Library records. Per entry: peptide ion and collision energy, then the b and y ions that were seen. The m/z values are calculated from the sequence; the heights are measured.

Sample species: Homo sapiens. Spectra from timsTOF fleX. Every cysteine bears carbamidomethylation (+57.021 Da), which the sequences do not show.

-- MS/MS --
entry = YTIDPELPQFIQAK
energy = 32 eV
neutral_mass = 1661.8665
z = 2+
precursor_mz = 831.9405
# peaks
{1445.731, 85} [b12]
{1317.672, 130} [b11]
{1285.679, 130} [y11]
{1170.652, 225} [y10]
{1073.599, 170} [y9]
{1057.520, 143} [b9]
{944.556, 126} [y8]
{929.461, 280} [b8]
{832.409, 999} [b7]
{831.472, 501} [y7]
{734.420, 164} [y6]
{719.325, 222} [b6]
{606.361, 130} [y5]
{590.282, 239} [b5]
{493.229, 726} [b4]
{459.293, 75} [y4]
{378.202, 235} [b3]
{346.208, 290} [y3]
{265.118, 409} [b2]

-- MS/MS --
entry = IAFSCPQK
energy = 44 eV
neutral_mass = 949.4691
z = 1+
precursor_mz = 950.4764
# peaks
{837.392, 508} [y7]
{804.371, 348} [b7]
{766.355, 384} [y6]
{619.287, 580} [y5]
{579.260, 428} [b5]
{532.255, 571} [y4]
{372.224, 999} [y3]

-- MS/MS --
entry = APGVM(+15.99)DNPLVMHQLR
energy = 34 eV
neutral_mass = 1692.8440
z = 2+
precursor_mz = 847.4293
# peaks
{1107.609, 164} [y9]
{993.566, 388} [y8]
{896.513, 656} [y7]
{783.429, 999} [y6]
{684.361, 865} [y5]
{553.320, 611} [y4]
{416.262, 984} [y3]

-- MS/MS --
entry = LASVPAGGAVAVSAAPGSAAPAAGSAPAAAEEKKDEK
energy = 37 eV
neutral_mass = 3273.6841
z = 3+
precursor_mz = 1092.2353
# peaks
{1502.273, 108} [y34++]
{1452.739, 806} [y33++]
{1311.672, 578} [y29++]
{1276.154, 867} [y28++]
{1062.532, 999} [y23++]
{1027.013, 746} [y22++]
{835.423, 770} [y17++]
{823.467, 746} [b10]
{519.277, 698} [y4]

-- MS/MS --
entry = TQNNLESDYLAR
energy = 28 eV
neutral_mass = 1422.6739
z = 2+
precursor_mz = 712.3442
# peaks
{1194.575, 278} [y10]
{1178.532, 628} [b10]
{1080.532, 484} [y9]
{1065.448, 865} [b9]
{966.489, 598} [y8]
{853.405, 608} [y7]
{724.362, 505} [y6]
{700.326, 566} [b6]
{637.330, 237} [y5]
{571.283, 93} [b5]
{458.199, 556} [b4]
{344.156, 700} [b3]
{246.156, 649} [y2]
{230.114, 999} [b2]

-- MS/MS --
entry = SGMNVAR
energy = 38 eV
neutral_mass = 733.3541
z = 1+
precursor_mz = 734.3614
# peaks
{560.250, 999} [b6]
{489.213, 612} [b5]
{459.267, 877} [y4]
{390.144, 999} [b4]
{276.101, 204} [b3]

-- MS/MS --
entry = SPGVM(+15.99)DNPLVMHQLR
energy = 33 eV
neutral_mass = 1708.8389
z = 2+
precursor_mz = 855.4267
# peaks
{1294.592, 236} [b12]
{993.566, 311} [y8]
{783.429, 505} [y6]
{684.361, 999} [y5]
{553.320, 806} [y4]
{488.217, 902} [b5]

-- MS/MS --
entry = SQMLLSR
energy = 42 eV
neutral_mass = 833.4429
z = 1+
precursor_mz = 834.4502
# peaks
{660.339, 285} [b6]
{619.360, 520} [y5]
{460.222, 775} [b4]
{347.138, 754} [b3]
{216.098, 999} [b2]

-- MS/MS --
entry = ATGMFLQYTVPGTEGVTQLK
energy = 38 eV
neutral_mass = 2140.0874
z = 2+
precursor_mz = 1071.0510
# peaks
{1496.709, 586} [b14]
{1392.737, 133} [y13]
{1229.674, 759} [y12]
{1128.626, 999} [y11]
{1112.545, 586} [b10]
{1029.557, 866} [y10]
{1013.476, 839} [b9]
{912.428, 440} [b8]
{749.365, 813} [b7]
{645.393, 533} [y6]
{621.307, 586} [b6]

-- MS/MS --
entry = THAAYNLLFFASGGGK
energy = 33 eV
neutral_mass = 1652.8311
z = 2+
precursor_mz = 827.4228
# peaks
{1415.732, 152} [y14]
{1344.695, 398} [y13]
{1178.599, 188} [b10]
{1031.531, 304} [b9]
{884.462, 304} [b8]
{883.467, 420} [y9]
{771.378, 536} [b7]
{770.383, 355} [y8]
{658.294, 565} [b6]
{623.315, 666} [y7]
{405.209, 999} [y5]
{381.188, 709} [b4]
{310.151, 500} [b3]
{261.156, 608} [y3]

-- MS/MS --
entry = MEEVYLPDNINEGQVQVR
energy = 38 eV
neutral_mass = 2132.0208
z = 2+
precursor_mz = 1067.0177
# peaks
{1368.687, 75} [y12]
{1204.555, 575} [b10]
{862.401, 325} [b7]
{765.349, 241} [b6]
{686.394, 333} [y6]
{489.201, 999} [b4]
{390.133, 599} [b3]

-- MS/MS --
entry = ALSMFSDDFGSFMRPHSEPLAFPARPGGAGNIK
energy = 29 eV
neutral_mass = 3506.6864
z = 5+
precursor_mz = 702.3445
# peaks
{733.417, 570} [y15++]
{684.891, 652} [y14++]
{628.349, 528} [y13++]
{592.830, 999} [y12++]
{550.269, 405} [b5]
{519.296, 917} [y11++]
{272.160, 644} [b3]

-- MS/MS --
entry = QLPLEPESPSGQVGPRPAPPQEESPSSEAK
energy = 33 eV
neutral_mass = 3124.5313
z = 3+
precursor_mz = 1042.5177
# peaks
{1442.702, 582} [y28++]
{1273.112, 797} [y25++]
{894.457, 569} [b8]
{581.329, 139} [b5]
{242.150, 999} [b2]